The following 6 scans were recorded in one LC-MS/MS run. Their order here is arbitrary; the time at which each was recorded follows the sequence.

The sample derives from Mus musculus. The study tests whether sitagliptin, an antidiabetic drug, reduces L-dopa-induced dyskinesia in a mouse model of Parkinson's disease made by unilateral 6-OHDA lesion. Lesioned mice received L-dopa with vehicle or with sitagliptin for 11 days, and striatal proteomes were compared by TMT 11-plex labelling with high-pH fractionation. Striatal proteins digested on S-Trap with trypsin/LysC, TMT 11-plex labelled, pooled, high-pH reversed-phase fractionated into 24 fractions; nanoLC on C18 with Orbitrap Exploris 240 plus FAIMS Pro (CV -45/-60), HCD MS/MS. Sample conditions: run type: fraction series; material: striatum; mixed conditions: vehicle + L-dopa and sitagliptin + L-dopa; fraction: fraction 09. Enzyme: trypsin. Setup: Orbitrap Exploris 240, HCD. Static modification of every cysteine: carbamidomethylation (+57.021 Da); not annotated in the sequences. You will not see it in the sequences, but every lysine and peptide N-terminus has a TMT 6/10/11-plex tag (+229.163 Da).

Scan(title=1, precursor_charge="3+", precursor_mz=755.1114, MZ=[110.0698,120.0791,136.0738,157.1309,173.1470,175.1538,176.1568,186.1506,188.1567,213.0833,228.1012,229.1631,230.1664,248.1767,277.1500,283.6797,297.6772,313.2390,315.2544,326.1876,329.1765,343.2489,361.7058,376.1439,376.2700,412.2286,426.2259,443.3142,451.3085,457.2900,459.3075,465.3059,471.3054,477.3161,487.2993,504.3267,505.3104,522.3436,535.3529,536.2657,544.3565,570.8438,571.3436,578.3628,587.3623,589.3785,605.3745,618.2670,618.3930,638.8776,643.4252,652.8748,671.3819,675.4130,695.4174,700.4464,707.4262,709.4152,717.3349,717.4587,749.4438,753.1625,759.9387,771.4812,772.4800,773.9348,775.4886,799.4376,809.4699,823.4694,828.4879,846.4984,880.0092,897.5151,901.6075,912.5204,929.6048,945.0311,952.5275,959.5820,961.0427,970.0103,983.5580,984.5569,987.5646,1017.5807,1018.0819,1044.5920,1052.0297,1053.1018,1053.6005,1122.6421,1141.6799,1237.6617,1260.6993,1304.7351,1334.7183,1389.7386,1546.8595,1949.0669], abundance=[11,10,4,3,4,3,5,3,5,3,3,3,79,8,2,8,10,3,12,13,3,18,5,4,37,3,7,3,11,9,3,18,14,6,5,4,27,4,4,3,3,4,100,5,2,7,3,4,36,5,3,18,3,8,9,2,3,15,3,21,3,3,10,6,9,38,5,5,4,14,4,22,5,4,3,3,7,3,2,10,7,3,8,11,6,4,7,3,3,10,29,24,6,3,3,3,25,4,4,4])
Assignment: LQTKPDYLEVLEK, confident, 99%
Marked peaks: [(376.2700, "y1 +K"), (505.3104, "y2 +E"), (618.3930, "y3 +L"), (717.4587, "y4 +V"), (846.4984, "y5 +E"), (959.5820, "y6 +L"), (1122.6421, "y7 +Y"), (1237.6617, "y8 +D"), (1334.7183, "y9 +P"), (961.0427, "y12++ +QTK"), (343.2489, "b1 +L"), (471.3054, "b2 +Q"), (929.6048, "b4 +TK"), (465.3059, "b4++"), (1141.6799, "b6 +PD"), (571.3436, "b6++"), (1304.7351, "b7 +Y"), (652.8748, "b7++"), (709.4152, "b8++ +L"), (1546.8595, "b9 +E"), (773.9348, "b9++"), (823.4694, "b10++ +V"), (880.0092, "b11++ +L"), (487.2993, "y2-H2O"), (828.4879, "y5-H2O"), (952.5275, "y12-NH3++"), (315.2544, "a1"), (443.3142, "a2"), (544.3565, "a3"), (901.6075, "a4"), (213.0833, "int. PD"), (277.1500, "int. YL"), (376.1439, "int. PDY"), (459.3075, "int. TK"), (587.3623, "int. QTK"), (618.2670, "int. PDYLE"), (671.3819, "int. TKPD"), (717.3349, "int. PDYLEV"), (136.0738, "Y immonium"), (230.1664, "cleaved tag")]
tR = 79.2 min

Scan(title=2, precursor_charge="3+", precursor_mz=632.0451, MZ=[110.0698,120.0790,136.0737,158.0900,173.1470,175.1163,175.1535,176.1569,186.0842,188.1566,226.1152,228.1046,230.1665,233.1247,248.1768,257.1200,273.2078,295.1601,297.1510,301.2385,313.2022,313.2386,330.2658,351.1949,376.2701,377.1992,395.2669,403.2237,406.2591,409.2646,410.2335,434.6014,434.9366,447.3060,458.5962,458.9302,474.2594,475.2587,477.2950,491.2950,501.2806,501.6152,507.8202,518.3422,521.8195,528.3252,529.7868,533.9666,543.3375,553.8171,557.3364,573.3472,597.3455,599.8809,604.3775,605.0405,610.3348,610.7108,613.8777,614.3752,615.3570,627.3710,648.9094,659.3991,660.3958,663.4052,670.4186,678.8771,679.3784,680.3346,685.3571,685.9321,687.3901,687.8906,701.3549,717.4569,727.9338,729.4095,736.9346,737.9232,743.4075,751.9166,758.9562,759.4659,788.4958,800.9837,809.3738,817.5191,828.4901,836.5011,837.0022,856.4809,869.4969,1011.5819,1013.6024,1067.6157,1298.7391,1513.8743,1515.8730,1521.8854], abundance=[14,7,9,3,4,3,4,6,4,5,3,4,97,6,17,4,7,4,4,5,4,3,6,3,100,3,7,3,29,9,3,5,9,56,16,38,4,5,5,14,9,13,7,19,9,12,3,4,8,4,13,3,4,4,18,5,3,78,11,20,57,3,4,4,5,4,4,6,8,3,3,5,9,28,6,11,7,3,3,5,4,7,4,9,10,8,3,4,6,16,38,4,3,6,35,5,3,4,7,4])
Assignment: M[Oxidation]FKPQALLDK, confident, 99%
Marked peaks: [(376.2701, "y1 +K"), (491.2950, "y2 +D"), (604.3775, "y3 +L"), (717.4569, "y4 +L"), (788.4958, "y5 +A"), (1013.6024, "y7 +PQ"), (685.9321, "y8++ +K"), (759.4659, "y9++ +F"), (377.1992, "b1 +M[Oxidation]"), (553.8171, "b5++"), (817.5191, "b3-CH4SO"), (610.7108, "precursor-CH4SO+++"), (120.0790, "F immonium"), (230.1665, "cleaved tag")]
tR = 63.5 min

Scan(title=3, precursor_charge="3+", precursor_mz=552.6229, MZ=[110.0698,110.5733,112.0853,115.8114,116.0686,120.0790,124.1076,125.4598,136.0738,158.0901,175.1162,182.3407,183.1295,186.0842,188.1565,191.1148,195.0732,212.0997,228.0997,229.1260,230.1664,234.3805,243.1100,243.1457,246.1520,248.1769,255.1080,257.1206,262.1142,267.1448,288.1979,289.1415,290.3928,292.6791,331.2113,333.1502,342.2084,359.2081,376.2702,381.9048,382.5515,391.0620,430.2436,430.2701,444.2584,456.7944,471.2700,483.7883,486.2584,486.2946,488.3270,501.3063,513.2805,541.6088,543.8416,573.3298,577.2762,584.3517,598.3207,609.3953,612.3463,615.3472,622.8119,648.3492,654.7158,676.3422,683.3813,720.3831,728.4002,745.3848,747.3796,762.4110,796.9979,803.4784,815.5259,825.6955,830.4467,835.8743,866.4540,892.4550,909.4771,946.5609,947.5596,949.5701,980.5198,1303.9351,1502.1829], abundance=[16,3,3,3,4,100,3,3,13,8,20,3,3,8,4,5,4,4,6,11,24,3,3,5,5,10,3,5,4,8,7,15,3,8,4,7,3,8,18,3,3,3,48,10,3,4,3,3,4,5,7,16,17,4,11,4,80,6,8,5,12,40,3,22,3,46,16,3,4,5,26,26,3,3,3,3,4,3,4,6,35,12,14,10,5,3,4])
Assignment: EAM[Oxidation]VAFFNAAIAR, confident, 99%
Marked peaks: [(175.1162, "y1 +R"), (246.1520, "y2 +A"), (430.2701, "y4 +AI"), (501.3063, "y5 +A"), (615.3472, "y6 +N"), (762.4110, "y7 +F"), (909.4771, "y8 +F"), (980.5198, "y9 +A"), (359.2081, "b1 +E"), (430.2436, "b2 +A"), (577.2762, "b3 +M[Oxidation]"), (676.3422, "b4 +V"), (747.3796, "b5 +A"), (158.0901, "y1-NH3"), (229.1260, "y2-NH3"), (342.2084, "y3-NH3"), (598.3207, "y6-NH3"), (745.3848, "y7-NH3"), (892.4550, "y8-NH3"), (513.2805, "b3-CH4SO"), (612.3463, "b4-CH4SO"), (683.3813, "b5-CH4SO"), (830.4467, "b6-CH4SO"), (331.2113, "a1"), (648.3492, "a4"), (186.0842, "int. NA"), (257.1206, "int. NAA"), (262.1142, "int. FN"), (333.1502, "int. FNA"), (112.0853, "R-NH3 immonium"), (120.0790, "F immonium"), (230.1664, "cleaved tag")]
tR = 77.6 min

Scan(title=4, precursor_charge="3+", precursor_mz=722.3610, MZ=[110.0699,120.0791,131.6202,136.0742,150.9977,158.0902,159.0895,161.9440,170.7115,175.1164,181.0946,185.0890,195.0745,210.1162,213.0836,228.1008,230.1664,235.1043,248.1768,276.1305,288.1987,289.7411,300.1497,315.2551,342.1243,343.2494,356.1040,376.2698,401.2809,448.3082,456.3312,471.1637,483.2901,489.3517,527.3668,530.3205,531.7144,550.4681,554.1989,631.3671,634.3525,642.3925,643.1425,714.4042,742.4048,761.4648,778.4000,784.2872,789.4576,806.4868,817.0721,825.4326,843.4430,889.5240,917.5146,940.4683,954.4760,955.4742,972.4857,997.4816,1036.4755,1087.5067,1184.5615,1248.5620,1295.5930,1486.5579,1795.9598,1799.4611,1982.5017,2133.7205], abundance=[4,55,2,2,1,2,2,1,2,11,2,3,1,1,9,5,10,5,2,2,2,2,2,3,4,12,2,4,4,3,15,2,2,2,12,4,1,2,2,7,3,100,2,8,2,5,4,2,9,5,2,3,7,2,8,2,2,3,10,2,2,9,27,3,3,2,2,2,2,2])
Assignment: ILADFQPDEEM[Oxidation]TEILR, confident, 99%
Marked peaks: [(175.1164, "y1 +R"), (288.1987, "y2 +L"), (401.2809, "y3 +I"), (530.3205, "y4 +E"), (631.3671, "y5 +T"), (778.4000, "y6 +M[Oxidation]"), (1036.4755, "y8 +EE"), (1248.5620, "y10 +PD"), (343.2494, "b1 +I"), (456.3312, "b2 +L"), (527.3668, "b3 +A"), (642.3925, "b4 +D"), (789.4576, "b5 +F"), (917.5146, "b6 +Q"), (158.0902, "y1-NH3"), (714.4042, "y6-CH4SO"), (843.4430, "y7-CH4SO"), (972.4857, "y8-CH4SO"), (1087.5067, "y9-CH4SO"), (1184.5615, "y10-CH4SO"), (315.2551, "a1"), (761.4648, "a5"), (889.5240, "a6"), (185.0890, "int. PD-CO"), (213.0836, "int. PD"), (276.1305, "int. FQ"), (300.1497, "int. LAD"), (342.1243, "int. PDE"), (471.1637, "int. PDEE"), (120.0791, "F immonium"), (230.1664, "cleaved tag")]
tR = 93.9 min

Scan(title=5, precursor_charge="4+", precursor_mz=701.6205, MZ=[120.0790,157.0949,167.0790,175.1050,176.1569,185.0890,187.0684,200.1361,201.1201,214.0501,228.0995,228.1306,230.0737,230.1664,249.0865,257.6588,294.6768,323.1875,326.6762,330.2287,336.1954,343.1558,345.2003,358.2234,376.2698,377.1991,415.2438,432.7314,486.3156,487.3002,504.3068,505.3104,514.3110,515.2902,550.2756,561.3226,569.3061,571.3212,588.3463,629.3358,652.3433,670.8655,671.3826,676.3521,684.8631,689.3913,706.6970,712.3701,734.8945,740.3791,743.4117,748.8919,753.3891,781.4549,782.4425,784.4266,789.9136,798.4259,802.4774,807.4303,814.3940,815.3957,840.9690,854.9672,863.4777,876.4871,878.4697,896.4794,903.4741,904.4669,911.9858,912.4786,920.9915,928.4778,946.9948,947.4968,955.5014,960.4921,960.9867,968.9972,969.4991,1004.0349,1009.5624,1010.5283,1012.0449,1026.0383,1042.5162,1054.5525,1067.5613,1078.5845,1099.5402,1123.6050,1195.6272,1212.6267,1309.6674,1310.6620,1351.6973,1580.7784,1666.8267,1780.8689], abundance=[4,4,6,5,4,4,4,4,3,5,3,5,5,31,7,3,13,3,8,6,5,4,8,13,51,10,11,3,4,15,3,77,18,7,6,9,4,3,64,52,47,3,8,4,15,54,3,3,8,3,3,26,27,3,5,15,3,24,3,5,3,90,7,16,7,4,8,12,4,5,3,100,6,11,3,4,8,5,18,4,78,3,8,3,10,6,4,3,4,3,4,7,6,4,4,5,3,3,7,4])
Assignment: QGVDADINGLRQVLDNLTM[Oxidation]EK, confident, 99%
Marked peaks: [(376.2698, "y1 +K"), (505.3104, "y2 +E"), (652.3433, "y3 +M[Oxidation]"), (326.6762, "y3++"), (753.3891, "y4 +T"), (377.1991, "y4++"), (358.2234, "b1 +Q"), (415.2438, "b2 +G"), (514.3110, "b3 +V"), (629.3358, "b4 +D"), (815.3957, "b6 +AD"), (928.4778, "b7 +I"), (1042.5162, "b8 +N"), (1099.5402, "b9 +G"), (1212.6267, "b10 +L"), (684.8631, "b11++ +R"), (748.8919, "b12++ +Q"), (798.4259, "b13++ +V"), (854.9672, "b14++ +L"), (912.4786, "b15++ +D"), (969.4991, "b16++ +N"), (1026.0383, "b17++ +L"), (487.3002, "y2-H2O"), (588.3463, "y3-CH4SO"), (294.6768, "y3-CH4SO++"), (689.3913, "y4-CH4SO"), (345.2003, "y4-CH4SO++"), (802.4774, "y5-CH4SO"), (1351.6973, "b11-NH3"), (676.3521, "b11-NH3++"), (740.3791, "b12-NH3++"), (789.9136, "b13-NH3++"), (903.4741, "b15-H2O++"), (960.4921, "b16-H2O++"), (960.9867, "b16-NH3++"), (1067.5613, "b18-H2O++"), (330.2287, "a1"), (486.3156, "a3"), (157.0949, "int. GV"), (187.0684, "int. DA"), (200.1361, "int. IN-CO"), (228.1306, "int. IN"), (230.0737, "int. DN"), (249.0865, "int. TM[Oxidation]"), (343.1558, "int. DIN"), (230.1664, "cleaved tag")]
tR = 107.2 min

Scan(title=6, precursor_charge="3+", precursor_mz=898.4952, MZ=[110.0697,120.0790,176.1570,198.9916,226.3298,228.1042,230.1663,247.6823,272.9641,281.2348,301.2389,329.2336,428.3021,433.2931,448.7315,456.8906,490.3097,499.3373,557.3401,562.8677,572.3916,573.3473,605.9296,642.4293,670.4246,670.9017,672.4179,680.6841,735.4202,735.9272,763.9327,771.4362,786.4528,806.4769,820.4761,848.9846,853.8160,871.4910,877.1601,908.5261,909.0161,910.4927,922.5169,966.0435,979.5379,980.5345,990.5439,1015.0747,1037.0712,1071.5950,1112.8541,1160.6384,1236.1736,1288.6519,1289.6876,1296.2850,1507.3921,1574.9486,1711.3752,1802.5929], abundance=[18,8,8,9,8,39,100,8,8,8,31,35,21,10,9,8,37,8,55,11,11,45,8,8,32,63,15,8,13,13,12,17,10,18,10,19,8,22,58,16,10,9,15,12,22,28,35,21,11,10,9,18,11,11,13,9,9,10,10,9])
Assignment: VVELPKTDEGLGFNVM[Oxidation]GGK, confident, 99%
Marked peaks: [(433.2931, "y2 +GK"), (490.3097, "y3 +G"), (329.2336, "b1 +V"), (428.3021, "b2 +V"), (557.3401, "b3 +E"), (670.4246, "b4 +L"), (562.8677, "b6++ +PK"), (670.9017, "b8++ +TD"), (735.4202, "b9++ +E"), (763.9327, "b10++ +G"), (820.4761, "b11++ +L"), (848.9846, "b12++ +G"), (922.5169, "b13++ +F"), (979.5379, "b14++ +N"), (573.3473, "y4-CH4SO"), (672.4179, "y5-CH4SO"), (786.4528, "y6-CH4SO"), (990.5439, "y8-CH4SO"), (1160.6384, "y10-CH4SO"), (1289.6876, "y11-CH4SO"), (301.2389, "a1"), (642.4293, "a4"), (877.1601, "precursor-CH4SO+++"), (120.0790, "F immonium"), (230.1663, "cleaved tag"), (735.9272, "b9++ 13C")]
tR = 80.0 min